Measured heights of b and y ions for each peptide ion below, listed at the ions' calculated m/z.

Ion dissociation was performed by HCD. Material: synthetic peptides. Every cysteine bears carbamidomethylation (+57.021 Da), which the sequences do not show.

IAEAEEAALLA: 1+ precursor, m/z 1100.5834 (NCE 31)
185.128 9 b2
314.171 20 b3
385.208 37 b4
514.251 34 b5
643.293 18 b6
714.330 67 b7
785.368 100 b8
898.452 27 b9

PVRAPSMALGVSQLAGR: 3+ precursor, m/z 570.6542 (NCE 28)
175.119 3 y1
232.140 11 y2
261.163 1 b5++
272.664 1 y5++
303.178 19 y3
304.679 2 b6++
316.180 6 y6++
353.230 2 b3
365.714 3 y7++
370.200 14 b7++
405.718 53 b8++
416.262 24 y4
424.267 2 b4
450.767 6 y9++
462.260 14 b9++
490.771 36 b10++
540.305 8 b11++
544.320 23 y5
583.821 4 b12++
608.352 8 b6
631.352 100 y6
647.850 2 b13++
704.392 2 b14++
730.421 22 y7
739.392 24 b7
757.417 2 y15++
787.442 98 y8
806.951 2 y16++
810.429 73 b8
900.526 15 y9
923.513 16 b9
971.563 5 y10
980.535 34 b10
1079.603 6 b11

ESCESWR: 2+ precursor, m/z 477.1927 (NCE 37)
175.119 51 y1
217.082 4 b2
361.198 31 y2
369.155 5 y5++
377.113 7 b3
448.230 100 y3
577.273 78 y4
737.304 38 y5
824.336 13 y6

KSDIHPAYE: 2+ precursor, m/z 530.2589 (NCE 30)
148.060 13 y1
311.124 74 y2
331.161 9 b3
339.682 8 b6++
375.201 65 b7++
382.161 5 y3
444.245 5 b4
456.732 35 b8++
479.214 96 y4
581.304 100 b5
616.273 6 y5
678.357 7 b6
749.394 42 b7
931.416 49 y8

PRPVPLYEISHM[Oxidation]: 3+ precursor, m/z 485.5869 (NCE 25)
166.053 5 y1
225.645 6 b4++
252.118 2 y4++
254.161 4 b2
274.171 70 b5++
303.112 13 y2
330.713 17 b6++
390.144 30 y3
398.171 19 y6++
412.245 15 b7++
450.282 70 b4
476.766 14 b8++
503.228 48 y4
632.271 54 y5
660.419 100 b6
795.334 51 y6
823.482 14 b7
908.418 6 y7
952.525 9 b8
1005.471 1 y8

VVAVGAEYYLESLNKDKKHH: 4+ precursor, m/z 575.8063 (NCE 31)
156.077 43 y1
199.144 54 b2
270.181 20 b3
275.166 2 y4++
293.136 16 y2
369.250 2 b4
421.231 4 y3
450.249 2 y11+++
453.749 2 y7++
497.308 2 b6
504.604 2 y12+++
510.291 4 y8++
549.326 8 y4
553.807 17 y9++
558.958 3 y13+++
601.972 2 y14+++
618.328 27 y10++
625.651 2 y15+++
626.351 7 b7
644.659 6 y16+++
664.353 5 y5
674.870 39 y11++
677.681 7 y17+++
701.360 2 y18+++
756.402 42 y12++
789.414 4 b8
792.448 3 y6
837.934 36 y13++
902.455 26 y14++
906.490 5 y7
937.973 11 y15++
952.477 1 b9
966.484 100 y16++
1016.018 8 y17++
1019.574 2 y8
1051.537 2 y18++
1106.607 5 y9
1235.649 4 y10
1348.733 2 y11
1511.797 2 y12

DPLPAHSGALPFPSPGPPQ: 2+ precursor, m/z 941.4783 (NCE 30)
244.129 17 y2
326.171 3 b3
341.182 93 y3
398.203 12 y4
495.256 100 y5
582.288 5 y6
631.320 4 b6
679.341 23 y7
718.352 5 b7
846.410 13 b9
923.462 18 y9
959.495 31 b10
1203.616 22 b12
1387.700 18 b14
1388.696 11 y14
1541.775 7 b16